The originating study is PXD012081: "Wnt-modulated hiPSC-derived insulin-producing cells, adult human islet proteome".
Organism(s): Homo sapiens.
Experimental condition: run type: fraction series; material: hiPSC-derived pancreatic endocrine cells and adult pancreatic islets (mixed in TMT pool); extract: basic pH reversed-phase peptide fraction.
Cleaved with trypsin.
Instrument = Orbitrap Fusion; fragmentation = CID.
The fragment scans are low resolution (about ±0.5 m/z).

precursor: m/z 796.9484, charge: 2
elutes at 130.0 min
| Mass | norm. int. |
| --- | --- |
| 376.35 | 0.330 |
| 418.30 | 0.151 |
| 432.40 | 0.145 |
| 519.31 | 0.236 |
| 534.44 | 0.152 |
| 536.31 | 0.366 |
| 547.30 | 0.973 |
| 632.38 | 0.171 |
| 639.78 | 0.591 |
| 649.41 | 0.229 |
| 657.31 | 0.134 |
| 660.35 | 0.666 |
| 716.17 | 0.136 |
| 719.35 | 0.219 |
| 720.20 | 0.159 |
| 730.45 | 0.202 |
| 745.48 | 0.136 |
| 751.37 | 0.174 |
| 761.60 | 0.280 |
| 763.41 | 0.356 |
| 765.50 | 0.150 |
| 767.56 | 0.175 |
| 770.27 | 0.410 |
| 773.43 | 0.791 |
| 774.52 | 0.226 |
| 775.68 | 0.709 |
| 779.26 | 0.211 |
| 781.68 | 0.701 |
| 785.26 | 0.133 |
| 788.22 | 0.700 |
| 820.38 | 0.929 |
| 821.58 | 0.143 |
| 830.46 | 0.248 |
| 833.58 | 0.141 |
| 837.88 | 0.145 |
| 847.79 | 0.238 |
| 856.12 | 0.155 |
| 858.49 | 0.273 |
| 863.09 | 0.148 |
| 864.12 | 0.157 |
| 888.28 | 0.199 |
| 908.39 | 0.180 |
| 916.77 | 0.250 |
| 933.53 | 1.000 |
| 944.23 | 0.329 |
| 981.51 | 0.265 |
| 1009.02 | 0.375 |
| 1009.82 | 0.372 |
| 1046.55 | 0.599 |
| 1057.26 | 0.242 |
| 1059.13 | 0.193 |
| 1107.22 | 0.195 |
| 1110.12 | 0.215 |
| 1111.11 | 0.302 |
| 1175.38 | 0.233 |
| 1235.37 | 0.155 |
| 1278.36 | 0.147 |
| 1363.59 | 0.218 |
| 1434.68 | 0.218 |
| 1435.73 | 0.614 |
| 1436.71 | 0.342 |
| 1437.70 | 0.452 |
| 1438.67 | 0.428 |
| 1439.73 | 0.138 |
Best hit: [TMT6plex]-GMEILGNLC[Carbamidomethyl]K[TMT6plex]
Estimated probability: 0.99
Lower-ranked matches: none
Modifications: a TMT 6/10/11-plex tag on the N-terminus, carbamidomethylation on C9 and a TMT 6/10/11-plex tag on K10; Formula: C63[13C]8H123N15[15N]2O19S2; Share of listed intensity explained: 40%; Backbone bonds with an ion: 8 of 9; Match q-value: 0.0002; Species: Homo sapiens
Assigned peaks:
m/z 376.35: y1
m/z 418.30: b2
m/z 519.31: a3 or y2-NH3
m/z 536.31: y2
m/z 547.30: b3
m/z 632.38: a4 or y3-NH3
m/z 649.41: y3
m/z 660.35: b4
m/z 745.48: a5 or y4-H2O
m/z 763.41: y4
m/z 773.43: b5
m/z 774.52: b5 isotope
m/z 788.22: prec-H2O 2+
m/z 820.38: y5
m/z 830.46: b6
m/z 933.53: y6
m/z 1046.55: y7